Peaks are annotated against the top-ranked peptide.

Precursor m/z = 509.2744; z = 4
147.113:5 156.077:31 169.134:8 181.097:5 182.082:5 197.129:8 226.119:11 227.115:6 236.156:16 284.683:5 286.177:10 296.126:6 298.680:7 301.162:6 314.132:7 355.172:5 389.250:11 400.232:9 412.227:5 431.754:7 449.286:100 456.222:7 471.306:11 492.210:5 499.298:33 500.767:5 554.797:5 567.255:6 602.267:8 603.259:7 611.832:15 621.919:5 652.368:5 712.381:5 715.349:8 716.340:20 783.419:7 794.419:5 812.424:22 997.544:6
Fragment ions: 156.077 y(1); 227.115 y(2); 355.172 y(4); 456.222 y(5); 712.381 y(7); 783.419 y(8); 997.544 y(10); 611.832 y(12)(2+); 301.162 b(3); 400.232 b(4); 499.298 b(5); 298.680 b(6)(2+); 812.424 b(8); 567.255 y(6)-NH3; 554.797 y(11)-NH3(2+); 794.419 b(8)-H2O; 471.306 a(5); 286.177 int. TLA
Putative peptide: GSRVVPTDPQTLAKQTGAAH (confidence 99%)
Modified residues: none | Chemical formula: C86H144N28O29 | Matched intensity: 43% | Organism: Hermetia illucens | Observed mass: 2033.068 Da

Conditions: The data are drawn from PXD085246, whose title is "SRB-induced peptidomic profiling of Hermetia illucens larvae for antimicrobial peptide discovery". The analysed material came from Hermetia illucens. Recorded for this sample: material: whole larvae; time: fifth-instar larvae, 24 h after challenge; treatment: untreated control; extract: 8 M urea lysate, ultrafiltration filtrate (peptides). Peptides analyzed as is, no protease digest. Which instrument and fragmentation? Q Exactive HF-X and HCD.